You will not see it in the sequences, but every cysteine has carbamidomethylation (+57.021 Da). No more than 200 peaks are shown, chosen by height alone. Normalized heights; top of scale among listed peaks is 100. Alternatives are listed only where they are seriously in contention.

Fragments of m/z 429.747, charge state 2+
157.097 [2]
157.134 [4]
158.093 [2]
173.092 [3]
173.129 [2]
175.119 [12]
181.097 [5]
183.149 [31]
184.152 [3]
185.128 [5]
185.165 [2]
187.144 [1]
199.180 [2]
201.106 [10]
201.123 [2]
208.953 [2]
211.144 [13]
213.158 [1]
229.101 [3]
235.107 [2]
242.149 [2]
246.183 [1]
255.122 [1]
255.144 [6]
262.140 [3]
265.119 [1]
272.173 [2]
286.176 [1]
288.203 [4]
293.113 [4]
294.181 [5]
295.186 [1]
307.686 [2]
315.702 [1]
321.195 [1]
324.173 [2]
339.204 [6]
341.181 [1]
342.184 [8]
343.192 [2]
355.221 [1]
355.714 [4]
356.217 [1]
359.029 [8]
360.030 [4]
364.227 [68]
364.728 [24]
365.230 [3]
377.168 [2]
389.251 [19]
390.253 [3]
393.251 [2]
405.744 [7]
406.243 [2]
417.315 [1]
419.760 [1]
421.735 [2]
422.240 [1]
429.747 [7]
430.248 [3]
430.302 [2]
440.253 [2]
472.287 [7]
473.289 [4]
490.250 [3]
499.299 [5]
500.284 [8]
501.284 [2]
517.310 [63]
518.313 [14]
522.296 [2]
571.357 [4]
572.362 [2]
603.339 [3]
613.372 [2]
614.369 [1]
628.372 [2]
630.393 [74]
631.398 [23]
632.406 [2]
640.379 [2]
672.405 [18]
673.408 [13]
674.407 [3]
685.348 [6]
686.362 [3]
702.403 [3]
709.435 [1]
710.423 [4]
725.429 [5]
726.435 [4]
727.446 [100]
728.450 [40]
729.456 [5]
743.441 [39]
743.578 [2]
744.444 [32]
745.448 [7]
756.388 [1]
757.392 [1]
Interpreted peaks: 158.093 [y1-17], 175.119 [y1], 183.149 [PL-28 internal], 184.152 [PL-28 internal isotope], 201.106 [a2], 211.144 [PL internal], 229.101 [b2], 242.149 [LQ internal], 288.203 [y2], 315.702 [y5^2+], 324.173 [b3-18], 339.204 [PLQ internal], 342.184 [b3], 355.221 [y6-18^2+], 355.714 [y6-17^2+], 356.217 [y6-17^2+ isotope], 364.227 [y6^2+], 364.728 [y6^2+ isotope], 365.230 [y6^2+ 2nd isotope], 389.251 [y3], 390.253 [y3 isotope], 429.747 [p^2+], 430.248 [p^2+ isotope], 440.253 [PLQT internal], 499.299 [y4-18], 500.284 [y4-17], 501.284 [y4-17 isotope], 517.310 [y4], 518.313 [y4 isotope], 613.372 [y5-17], 630.393 [y5], 631.398 [y5 isotope], 632.406 [y5 2nd isotope], 709.435 [y6-18], 710.423 [y6-17], 727.446 [y6], 728.450 [y6 isotope], 729.456 [y6 2nd isotope]
Proposed peptide: MPLQTLR [almost certain]
Intensity explained: 68%; Cleavages seen: 6 of 6; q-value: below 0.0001; Protein match: Small ribosomal subunit protein uS3 (rpsC, O66437); Taxon: Aquifex aeolicus; Residues whose order the peaks leave open: none

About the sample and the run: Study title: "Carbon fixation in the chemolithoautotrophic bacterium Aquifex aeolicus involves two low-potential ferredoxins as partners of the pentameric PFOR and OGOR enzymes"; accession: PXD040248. The sample material stems from Aquifex aeolicus. Shotgun proteomic profiling of the chemolithoautotrophic hyperthermophile Aquifex aeolicus grown on hydrogen, thiosulfate and CO2, to check which carbon fixation enzymes (reverse TCA cycle, putative Wood-Ljungdahl-like pathway) are produced. These two runs are duplicate total-protein extracts prepared with the S-Trap method; there is no experimental contrast. Sample conditions: strain: VF5; material: cells; medium: SME mineral medium with thiosulfate under H2/CO2; time: late exponential phase; extract: total protein extract (5% SDS), S-Trap digestion. Protease for the digest: trypsin. Fragment spectra were generated by HCD and measured on Q Exactive.